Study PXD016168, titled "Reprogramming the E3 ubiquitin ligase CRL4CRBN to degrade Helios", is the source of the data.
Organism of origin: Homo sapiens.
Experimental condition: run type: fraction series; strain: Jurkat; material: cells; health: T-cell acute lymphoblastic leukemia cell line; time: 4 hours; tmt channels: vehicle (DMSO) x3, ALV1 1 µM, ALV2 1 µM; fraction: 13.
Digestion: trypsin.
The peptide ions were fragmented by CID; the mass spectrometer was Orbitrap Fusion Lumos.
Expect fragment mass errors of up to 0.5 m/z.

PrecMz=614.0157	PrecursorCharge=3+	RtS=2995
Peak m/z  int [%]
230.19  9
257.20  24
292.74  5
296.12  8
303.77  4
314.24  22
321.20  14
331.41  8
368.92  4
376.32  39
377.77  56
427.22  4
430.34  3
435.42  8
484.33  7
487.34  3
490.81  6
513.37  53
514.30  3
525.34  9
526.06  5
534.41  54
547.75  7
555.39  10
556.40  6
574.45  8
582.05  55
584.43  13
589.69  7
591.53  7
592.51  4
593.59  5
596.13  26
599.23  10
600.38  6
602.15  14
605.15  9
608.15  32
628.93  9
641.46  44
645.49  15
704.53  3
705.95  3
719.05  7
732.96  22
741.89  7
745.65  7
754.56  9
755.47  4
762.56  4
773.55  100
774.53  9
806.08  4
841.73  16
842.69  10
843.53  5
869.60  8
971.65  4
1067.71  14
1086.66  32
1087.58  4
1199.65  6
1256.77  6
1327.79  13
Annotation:
- 257.20: y2++
- 292.74: y3++
- 321.20: y4++
- 376.32: y1
- 377.77: y5++
- 430.34: b2
- 435.42: y6++
- 487.34: b3
- 513.37: y2
- 514.30: y2 M+1
- 525.34: y8-H2O++
- 534.41: y8++
- 574.45: b4
- 584.43: y3
- 591.53: b10-H2O++
- 608.15: precursor-H2O+++
- 628.93: b11++
- 641.46: y4
- 645.49: b5
- 705.95: y12++
- 732.96: b13++
- 754.56: y5
- 762.56: y13++
- 773.55: b6
- 774.53: b6 M+1
- 869.60: y6
- 971.65: b8
- 1067.71: y8
- 1086.66: b9
- 1087.58: b9 M+1
- 1199.65: b10
- 1256.77: b11
- 1327.79: b12
Sequence: [TMT6plex]-SLGSAQPTDLGAHK[TMT6plex] [0.99]
Chemical formula: C74[13C]8H136N20[15N]2O25; Calculated monoisotopic mass: 1839.0256 Da; Error: -0.2 ppm; Intensity explained: 68%; Bonds covered: 12 of 13; From protein: Interferon regulatory factor 2-binding protein 2 (IRF2BP2, Q7Z5L9); Taxon: Homo sapiens; Neutral mass: 1839.025 Da; Peptide ends: one end was not made by the enzyme